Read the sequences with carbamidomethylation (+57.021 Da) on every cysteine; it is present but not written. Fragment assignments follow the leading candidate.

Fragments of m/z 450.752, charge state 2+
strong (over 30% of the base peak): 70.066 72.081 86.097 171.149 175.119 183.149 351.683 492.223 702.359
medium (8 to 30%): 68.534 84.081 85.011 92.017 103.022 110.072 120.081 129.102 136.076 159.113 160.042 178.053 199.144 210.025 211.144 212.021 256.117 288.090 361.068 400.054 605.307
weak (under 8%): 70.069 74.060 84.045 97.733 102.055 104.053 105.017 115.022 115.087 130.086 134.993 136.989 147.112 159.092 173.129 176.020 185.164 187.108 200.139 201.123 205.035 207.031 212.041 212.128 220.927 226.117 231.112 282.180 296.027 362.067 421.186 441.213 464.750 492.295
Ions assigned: 175.119 is y1 +R; 421.186 is y3 +MD; 492.223 is y4 +A; 605.307 is y5 +L; 702.359 is y6 +P; 351.683 is y6++; 199.144 is b2 +VV; 171.149 is a2; 183.149 is internal PL-CO; 211.144 is internal PL; 282.180 is internal PLA; 70.066 is immonium P; 72.081 is immonium V; 86.097 is immonium L/I; 104.053 is immonium M
ID: VVPLAMDR
Confidence: near certain, 99%
Other candidates: nothing close
PTMs: none
Calculated monoisotopic mass: 899.4899 Da
Backbone bonds with an ion: 5 of 7
Order not shown by the fragments: M6-D7

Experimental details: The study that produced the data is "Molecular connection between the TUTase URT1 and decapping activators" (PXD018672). Sample source (organism): Arabidopsis thaliana. Anti-myc or anti-GFP magnetic bead IP from flower extracts, formaldehyde crosslinking in some; trypsin digestion; nanoLC-MS/MS on Q Exactive+ or TripleTOF 5600; spectral count quantification. Digestion protease: trypsin.